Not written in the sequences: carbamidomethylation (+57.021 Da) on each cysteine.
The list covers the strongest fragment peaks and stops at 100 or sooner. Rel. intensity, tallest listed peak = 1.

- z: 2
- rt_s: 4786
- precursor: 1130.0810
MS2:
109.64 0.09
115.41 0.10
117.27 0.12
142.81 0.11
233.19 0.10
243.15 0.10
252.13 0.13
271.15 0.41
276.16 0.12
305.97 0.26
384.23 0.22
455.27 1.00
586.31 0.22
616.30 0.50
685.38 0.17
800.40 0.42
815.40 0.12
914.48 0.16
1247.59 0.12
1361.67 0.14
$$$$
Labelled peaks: 276.16 [y_2+]; 616.30 [y_5+]; 815.40 [y_7+]; 914.48 [y_8+]; 1247.59 [y_11+]; 271.15 [b_2+]; 384.23 [b_3+]; 455.27 [b_4+]; 586.31 [b_5+]; 685.38 [b_6+]; 800.40 [b_7+]; 243.15 [a_2+]
First choice: [Delta:H(2)C(2)]-MLIAMVDVIFADVAQPDQTR
Confidence: 90%
Modified residues: an acetaldehyde adduct on the N-terminus; Matched intensity: 77%; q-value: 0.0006; Protein: rRNA 2'-O-methyltransferase fibrillarin (FBL, P22087); Location: 225-244; Organism: Homo sapiens; Residues the ladder does not order: M1-L2, V8-I9, F10-D12, A14-Q15, P16-Q18, T19-R20

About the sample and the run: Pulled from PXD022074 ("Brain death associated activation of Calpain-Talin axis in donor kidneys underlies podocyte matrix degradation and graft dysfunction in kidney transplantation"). Organism: Homo sapiens. Sample conditions: run type: fraction series; material: kidney cortex biopsy, pooled; fraction: gel slice 16. Protease used: trypsin. Which instrument? Q Exactive HF.